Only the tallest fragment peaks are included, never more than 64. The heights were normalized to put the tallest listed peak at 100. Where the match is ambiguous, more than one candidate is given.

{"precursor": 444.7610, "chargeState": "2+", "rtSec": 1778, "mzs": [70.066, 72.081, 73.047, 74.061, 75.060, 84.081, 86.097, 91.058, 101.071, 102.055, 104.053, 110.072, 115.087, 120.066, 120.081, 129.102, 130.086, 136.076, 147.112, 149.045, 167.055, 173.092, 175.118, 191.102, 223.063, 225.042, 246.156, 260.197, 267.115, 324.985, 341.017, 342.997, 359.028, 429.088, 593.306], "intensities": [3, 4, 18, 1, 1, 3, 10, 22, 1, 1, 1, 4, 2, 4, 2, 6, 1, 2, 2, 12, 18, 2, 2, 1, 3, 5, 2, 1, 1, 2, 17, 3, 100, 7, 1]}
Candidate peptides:
1) KQQISLAT (0.40)
Interpreted peaks: [(86.097, "immonium L/I"), (120.066, "y1"), (84.081, "immonium K-NH3"), (173.092, "y2-H2O"), (102.055, "y1-H2O"), (101.071, "immonium Q"), (191.102, "y2"), (74.061, "immonium T")]

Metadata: The sample under study is from Homo sapiens. The sample: strain: HEK293; material: cell lysate; extract: GFP-Trap affinity pull-down. Proteolytic enzyme: trypsin. Tandem mass spectra were obtained on Q Exactive HF-X by means of HCD fragmentation.